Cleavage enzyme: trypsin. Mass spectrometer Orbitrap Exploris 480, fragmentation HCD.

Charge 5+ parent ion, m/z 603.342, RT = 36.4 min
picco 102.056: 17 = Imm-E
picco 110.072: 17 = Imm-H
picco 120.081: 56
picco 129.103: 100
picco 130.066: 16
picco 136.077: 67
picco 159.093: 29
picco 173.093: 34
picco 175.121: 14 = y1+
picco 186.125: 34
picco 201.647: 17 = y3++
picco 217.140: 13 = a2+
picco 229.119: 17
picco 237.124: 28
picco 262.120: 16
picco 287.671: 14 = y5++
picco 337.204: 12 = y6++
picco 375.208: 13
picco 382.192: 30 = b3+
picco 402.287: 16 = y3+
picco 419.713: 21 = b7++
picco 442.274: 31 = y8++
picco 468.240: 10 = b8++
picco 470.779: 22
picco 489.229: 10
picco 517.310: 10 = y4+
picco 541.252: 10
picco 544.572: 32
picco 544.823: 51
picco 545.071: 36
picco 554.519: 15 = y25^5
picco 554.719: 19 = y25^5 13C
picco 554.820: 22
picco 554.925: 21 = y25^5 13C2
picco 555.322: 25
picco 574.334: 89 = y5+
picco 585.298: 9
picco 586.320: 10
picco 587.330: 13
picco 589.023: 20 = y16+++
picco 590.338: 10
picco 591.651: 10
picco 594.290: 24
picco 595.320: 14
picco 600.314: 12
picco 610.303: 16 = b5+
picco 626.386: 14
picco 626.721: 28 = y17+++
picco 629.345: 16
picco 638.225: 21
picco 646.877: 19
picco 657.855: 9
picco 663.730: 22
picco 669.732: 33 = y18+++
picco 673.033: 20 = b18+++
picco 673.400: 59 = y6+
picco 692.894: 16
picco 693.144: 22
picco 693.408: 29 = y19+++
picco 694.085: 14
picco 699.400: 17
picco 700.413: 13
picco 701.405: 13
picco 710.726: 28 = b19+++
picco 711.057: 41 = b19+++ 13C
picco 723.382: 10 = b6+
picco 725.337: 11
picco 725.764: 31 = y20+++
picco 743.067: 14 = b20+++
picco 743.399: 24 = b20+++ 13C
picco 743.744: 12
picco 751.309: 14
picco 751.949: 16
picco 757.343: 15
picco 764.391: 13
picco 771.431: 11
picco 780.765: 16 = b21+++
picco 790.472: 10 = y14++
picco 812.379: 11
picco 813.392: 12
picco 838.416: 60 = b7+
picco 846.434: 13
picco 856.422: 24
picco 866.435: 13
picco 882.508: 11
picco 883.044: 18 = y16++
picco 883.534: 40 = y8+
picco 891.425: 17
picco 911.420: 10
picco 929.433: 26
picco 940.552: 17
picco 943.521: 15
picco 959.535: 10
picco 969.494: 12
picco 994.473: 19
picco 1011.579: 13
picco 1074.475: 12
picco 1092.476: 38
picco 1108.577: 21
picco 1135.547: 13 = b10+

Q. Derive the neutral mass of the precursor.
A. It is 3011.674 Da, since (m/z − 1.00728) × 5 gives that value.

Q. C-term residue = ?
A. Arginine [R].

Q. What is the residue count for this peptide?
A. Residue count: 27.

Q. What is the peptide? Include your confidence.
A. IMHIDIDPAEIGKNVRVDIPLVGDVKR (prob. 0.99)